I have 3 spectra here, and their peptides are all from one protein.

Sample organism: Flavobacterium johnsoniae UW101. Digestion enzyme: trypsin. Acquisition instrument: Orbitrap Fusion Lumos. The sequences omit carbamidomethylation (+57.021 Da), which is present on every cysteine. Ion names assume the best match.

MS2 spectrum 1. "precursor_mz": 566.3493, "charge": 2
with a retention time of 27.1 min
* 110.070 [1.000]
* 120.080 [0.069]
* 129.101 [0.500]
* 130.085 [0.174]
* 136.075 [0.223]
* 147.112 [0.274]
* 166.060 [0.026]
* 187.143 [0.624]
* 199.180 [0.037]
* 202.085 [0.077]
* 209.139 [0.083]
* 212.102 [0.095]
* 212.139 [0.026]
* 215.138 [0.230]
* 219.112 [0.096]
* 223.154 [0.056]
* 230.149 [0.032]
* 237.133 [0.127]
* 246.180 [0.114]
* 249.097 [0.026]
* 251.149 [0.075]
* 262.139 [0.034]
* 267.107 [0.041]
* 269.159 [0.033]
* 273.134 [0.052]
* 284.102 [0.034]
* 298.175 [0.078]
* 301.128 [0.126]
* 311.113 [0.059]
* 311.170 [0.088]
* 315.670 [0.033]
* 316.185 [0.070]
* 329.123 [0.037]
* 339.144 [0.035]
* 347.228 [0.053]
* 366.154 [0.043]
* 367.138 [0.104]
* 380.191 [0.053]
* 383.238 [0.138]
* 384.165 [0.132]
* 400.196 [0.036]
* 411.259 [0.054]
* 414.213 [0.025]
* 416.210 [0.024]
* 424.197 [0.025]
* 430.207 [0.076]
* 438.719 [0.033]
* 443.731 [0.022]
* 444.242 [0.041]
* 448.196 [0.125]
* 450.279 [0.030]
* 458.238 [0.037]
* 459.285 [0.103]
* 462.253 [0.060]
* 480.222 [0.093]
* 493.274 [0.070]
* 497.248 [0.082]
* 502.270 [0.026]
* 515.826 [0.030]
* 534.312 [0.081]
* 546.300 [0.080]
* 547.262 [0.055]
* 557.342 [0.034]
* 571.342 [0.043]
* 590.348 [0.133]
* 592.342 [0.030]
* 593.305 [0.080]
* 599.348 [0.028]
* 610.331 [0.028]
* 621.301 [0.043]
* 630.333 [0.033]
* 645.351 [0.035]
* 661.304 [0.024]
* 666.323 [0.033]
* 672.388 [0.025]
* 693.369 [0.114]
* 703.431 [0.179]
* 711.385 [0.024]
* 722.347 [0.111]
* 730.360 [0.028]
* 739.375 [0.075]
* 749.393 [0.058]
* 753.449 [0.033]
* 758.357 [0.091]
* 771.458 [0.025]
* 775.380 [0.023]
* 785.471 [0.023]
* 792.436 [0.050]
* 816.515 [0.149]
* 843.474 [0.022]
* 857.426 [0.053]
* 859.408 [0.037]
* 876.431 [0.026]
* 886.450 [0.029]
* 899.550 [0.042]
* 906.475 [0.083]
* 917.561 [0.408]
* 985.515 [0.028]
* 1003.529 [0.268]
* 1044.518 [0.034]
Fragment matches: 147.112 y1, 246.180 y2, 347.228 y3, 462.253 y4, 590.348 y5, 703.431 y6, 816.515 y7, 917.561 y8, 459.285 y8++, 515.826 y9++, 215.138 b2, 316.185 b3, 785.471 b7, 129.101 y1-H2O, 130.085 y1-NH3, 444.242 y4-H2O, 899.550 y8-H2O, 450.279 y8-H2O++, 298.175 b3-H2O, 411.259 b4-H2O, 187.143 a2, 557.342 p-H2O++
Best match: TLTLIKDTVK
Match confidence: almost certain, 99%

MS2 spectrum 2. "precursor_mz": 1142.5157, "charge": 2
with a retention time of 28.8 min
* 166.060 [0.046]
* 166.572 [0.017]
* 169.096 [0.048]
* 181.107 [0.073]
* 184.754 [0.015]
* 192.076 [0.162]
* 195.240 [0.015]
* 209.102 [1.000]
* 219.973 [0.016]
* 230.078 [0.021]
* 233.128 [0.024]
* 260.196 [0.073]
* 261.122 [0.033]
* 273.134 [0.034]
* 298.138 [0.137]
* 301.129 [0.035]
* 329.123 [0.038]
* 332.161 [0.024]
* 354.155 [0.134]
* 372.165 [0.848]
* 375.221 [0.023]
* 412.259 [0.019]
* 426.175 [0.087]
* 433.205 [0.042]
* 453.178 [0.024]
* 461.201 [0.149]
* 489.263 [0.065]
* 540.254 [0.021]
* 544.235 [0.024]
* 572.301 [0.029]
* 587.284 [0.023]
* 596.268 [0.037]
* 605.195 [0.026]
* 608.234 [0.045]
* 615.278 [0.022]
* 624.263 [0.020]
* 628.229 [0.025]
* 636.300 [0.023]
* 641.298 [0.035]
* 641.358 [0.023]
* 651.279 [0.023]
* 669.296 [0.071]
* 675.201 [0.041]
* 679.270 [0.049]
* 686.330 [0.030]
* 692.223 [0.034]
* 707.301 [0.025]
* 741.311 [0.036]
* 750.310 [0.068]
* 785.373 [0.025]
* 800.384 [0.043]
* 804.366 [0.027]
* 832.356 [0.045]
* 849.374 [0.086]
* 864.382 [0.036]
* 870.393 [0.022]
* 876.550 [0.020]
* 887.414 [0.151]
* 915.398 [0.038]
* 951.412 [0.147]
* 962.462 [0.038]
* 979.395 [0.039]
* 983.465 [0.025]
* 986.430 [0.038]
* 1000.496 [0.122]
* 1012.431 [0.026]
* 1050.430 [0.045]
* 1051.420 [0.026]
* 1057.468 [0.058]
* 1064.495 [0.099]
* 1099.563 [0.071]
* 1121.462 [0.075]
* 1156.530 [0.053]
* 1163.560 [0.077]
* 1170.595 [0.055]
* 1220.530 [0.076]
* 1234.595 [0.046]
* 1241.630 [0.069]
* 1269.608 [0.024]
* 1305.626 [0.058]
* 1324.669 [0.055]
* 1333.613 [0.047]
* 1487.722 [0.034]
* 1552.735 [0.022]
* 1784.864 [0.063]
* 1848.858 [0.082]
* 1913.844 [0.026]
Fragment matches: 260.196 y2, 375.221 y3, 489.263 y4, 636.300 y5, 864.382 y7, 951.412 y8, 1064.495 y9, 1163.560 y10, 1234.595 y11, 1305.626 y12, 209.102 b2, 372.165 b3, 540.254 b5, 669.296 b6, 832.356 b7, 979.395 b8, 1050.430 b9, 1121.462 b10, 1220.530 b11, 1333.613 b12, 572.301 y5-CH4SO, 800.384 y7-CH4SO, 887.414 y8-CH4SO, 1000.496 y9-CH4SO, 1099.563 y10-CH4SO, 1848.858 y17-CH4SO, 354.155 b3-H2O, 651.279 b6-H2O, 915.398 b8-CH4SO, 986.430 b9-CH4SO, 1057.468 b10-CH4SO, 1156.530 b11-CH4SO, 181.107 a2, 641.298 a6, 804.366 a7, 169.096 PA internal, 233.128 YP-CO internal, 261.122 YP internal, 273.134 HY-CO internal, 298.138 PAE internal, 301.129 HY internal, 453.178 YM[Oxidation]AA internal, 461.201 YPAE internal, 608.234 PAEYM[Oxidation] internal, 679.270 PAEYM[Oxidation]A internal
Best match: AHYPAEYM[Oxidation]AAVLSNNM[Oxidation]NDIK
Match confidence: almost certain, 99%

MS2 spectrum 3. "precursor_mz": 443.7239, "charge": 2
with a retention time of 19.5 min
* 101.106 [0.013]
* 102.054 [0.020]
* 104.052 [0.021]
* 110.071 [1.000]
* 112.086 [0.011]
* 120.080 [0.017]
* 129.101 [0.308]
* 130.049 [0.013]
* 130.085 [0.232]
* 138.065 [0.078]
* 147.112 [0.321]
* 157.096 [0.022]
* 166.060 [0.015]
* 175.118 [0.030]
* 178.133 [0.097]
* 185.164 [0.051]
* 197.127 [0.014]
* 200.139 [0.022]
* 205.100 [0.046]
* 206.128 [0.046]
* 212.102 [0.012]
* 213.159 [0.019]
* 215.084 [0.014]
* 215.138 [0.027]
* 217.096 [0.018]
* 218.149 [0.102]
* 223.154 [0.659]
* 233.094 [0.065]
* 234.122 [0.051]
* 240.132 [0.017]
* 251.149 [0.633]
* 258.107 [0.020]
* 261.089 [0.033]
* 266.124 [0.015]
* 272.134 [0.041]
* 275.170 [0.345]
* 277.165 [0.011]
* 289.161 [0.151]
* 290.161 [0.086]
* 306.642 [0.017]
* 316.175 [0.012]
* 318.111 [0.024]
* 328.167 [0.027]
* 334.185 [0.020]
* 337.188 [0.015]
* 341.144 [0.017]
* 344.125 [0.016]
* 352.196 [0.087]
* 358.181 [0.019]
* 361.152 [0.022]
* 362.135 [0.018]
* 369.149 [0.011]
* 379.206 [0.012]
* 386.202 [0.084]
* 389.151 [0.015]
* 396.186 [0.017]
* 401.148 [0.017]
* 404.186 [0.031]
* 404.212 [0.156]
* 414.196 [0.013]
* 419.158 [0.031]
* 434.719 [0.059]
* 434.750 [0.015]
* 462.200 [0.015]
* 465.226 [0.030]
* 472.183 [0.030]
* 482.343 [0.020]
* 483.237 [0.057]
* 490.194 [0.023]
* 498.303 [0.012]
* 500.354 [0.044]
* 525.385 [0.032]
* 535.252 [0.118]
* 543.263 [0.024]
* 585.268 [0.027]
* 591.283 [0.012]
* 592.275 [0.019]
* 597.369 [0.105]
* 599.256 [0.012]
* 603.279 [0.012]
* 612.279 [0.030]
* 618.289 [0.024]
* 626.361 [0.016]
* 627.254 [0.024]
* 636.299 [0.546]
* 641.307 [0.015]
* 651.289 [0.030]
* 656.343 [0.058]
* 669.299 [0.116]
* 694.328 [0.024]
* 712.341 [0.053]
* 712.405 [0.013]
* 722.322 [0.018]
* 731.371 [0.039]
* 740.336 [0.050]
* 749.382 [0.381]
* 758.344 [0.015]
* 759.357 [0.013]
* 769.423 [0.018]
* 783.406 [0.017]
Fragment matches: 147.112 y1, 218.149 y2, 275.170 y3, 404.212 y4, 535.252 y5, 636.299 y6, 749.382 y7, 251.149 b2, 352.196 b3, 483.237 b4, 612.279 b5, 306.642 b5++, 669.299 b6, 740.336 b7, 129.101 y1-H2O, 130.085 y1-NH3, 200.139 y2-H2O, 386.202 y4-H2O, 618.289 y6-H2O, 731.371 y7-H2O, 334.185 b3-H2O, 465.226 b4-H2O, 651.289 b6-H2O, 722.322 b7-H2O, 223.154 a2, 641.307 a6, 712.341 a7, 434.719 p-H2O++, 197.127 LT-H2O internal, 205.100 TM-CO internal, 215.084 TM-H2O internal, 215.138 LT internal, 233.094 TM internal, 258.107 EGA internal, 261.089 ME internal, 318.111 MEG internal, 344.125 TME-H2O internal, 362.135 TME internal, 419.158 TMEG internal, 101.106 imm. K, 102.054 imm. E, 104.052 imm. M, 110.071 imm. H
Best match: HLTMEGAK
Match confidence: almost certain, 99%

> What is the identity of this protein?
DNA polymerase III subunit alpha (Fjoh_1310, A5FKC9).